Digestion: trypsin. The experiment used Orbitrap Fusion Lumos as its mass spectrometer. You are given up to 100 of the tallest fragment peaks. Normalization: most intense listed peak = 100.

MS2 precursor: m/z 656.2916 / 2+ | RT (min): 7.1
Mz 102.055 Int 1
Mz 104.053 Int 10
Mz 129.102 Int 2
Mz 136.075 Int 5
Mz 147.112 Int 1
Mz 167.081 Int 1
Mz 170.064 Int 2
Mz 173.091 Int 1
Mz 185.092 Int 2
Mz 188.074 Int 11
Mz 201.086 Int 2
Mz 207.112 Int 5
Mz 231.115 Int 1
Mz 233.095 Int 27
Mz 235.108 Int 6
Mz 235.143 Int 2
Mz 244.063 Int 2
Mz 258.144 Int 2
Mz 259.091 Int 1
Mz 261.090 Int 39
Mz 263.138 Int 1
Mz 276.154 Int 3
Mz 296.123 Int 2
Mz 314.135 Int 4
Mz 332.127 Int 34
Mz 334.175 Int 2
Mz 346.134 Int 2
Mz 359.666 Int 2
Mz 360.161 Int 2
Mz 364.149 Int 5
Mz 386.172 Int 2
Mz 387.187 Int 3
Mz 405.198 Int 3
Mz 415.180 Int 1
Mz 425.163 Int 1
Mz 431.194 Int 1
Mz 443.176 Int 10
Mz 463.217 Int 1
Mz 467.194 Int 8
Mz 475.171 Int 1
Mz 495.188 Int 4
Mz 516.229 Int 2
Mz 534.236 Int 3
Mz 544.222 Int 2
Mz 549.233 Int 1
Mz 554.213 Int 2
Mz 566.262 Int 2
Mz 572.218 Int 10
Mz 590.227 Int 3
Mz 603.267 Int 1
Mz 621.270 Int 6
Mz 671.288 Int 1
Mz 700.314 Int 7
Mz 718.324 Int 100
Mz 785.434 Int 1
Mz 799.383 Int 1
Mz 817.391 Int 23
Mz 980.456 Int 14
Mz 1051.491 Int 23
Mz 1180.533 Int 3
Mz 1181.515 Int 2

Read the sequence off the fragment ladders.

Precursor at m/z 656.2916 and 2+, hence neutral mass 1310.569 Da.

Start at 19.018 (water plus a proton) and follow the y series from the C-terminus:
y1 147.112: +128.094 = K
y2 276.154: +129.042 = E
y3 405.198: +129.044 = E
y4 534.236: +129.038 = E
y5 621.270: +87.034 = S
y6 718.324: +97.054 = P
y7 817.391: +99.067 = V
y8 980.456: +163.065 = Y
y9 1051.491: +71.035 = A
y10 1180.533: +129.042 = E
Final y -> MH+: 131.04 = M

Start at 1.007 (a proton) and follow the b series from the N-terminus:
b2 261.090: +260.083 = a gap that may be E + M (this step gives no order)
b3 332.127: +71.037 = A
b4 495.188: +163.061 = Y

Matched to MEAYVPSEEEK, 1310.570 Da calc.

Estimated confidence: 99%
Explained peaks: {"102.055": "imm. E", "104.053": "imm. M", "129.102": "y1-H2O", "136.075": "imm. Y", "147.112": "y1", "167.081": "int PS-H2O", "173.091": "int EA-CO", "185.092": "int PS", "201.086": "int EA", "207.112": "int AY-CO", "233.095": "a2", "235.108": "int AY", "235.143": "int YV-CO", "258.144": "y2-H2O", "259.091": "int EE", "261.090": "b2", "263.138": "int YV", "276.154": "y2", "296.123": "int PSE-H2O", "314.135": "int PSE", "332.127": "b3", "334.175": "int AYV", "359.666": "y6²⁺", "364.149": "int EAY", "387.187": "y3-H2O", "405.198": "y3", "443.176": "int PSEE", "463.217": "int EAYV", "467.194": "a4", "495.188": "b4", "516.229": "y4-H2O", "534.236": "y4", "572.218": "int PSEEE", "621.270": "y5", "700.314": "y6-H2O", "718.324": "y6", "799.383": "y7-H2O", "817.391": "y7", "980.456": "y8", "1051.491": "y9", "1180.533": "y10"}